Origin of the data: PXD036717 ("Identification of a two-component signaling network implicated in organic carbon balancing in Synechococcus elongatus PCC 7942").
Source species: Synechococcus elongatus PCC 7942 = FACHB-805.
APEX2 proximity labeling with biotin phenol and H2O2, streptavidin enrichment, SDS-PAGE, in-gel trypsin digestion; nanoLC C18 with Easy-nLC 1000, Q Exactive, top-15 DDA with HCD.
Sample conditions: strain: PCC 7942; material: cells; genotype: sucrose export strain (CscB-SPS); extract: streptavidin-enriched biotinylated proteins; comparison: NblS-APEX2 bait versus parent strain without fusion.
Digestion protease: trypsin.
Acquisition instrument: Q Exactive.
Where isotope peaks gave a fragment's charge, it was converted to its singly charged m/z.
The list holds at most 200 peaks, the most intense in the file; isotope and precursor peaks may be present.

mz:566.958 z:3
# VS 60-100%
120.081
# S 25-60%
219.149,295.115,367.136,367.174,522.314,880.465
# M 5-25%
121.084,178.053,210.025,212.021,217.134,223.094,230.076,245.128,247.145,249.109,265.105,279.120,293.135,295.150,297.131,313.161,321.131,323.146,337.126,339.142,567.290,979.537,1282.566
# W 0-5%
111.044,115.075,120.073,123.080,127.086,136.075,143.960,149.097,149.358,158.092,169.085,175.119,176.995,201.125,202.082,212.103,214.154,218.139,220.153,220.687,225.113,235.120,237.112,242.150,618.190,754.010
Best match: FVDNPFVTQEPHIR (probable)
Chemical formula: C78H115N21O22
Bond coverage: 5 of 13
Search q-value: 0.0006
Species: Synechococcus elongatus
Order not shown by the fragments: F1-V2, D3-F6, T8-E10, P11-I13
Fragment annotation:
175.119: y1
522.314: y4
880.465: y7
979.537: y8
247.145: b2
158.092: y1-NH3
219.149: a2
120.081: immonium F
121.084: immonium F+i
220.153: a2+i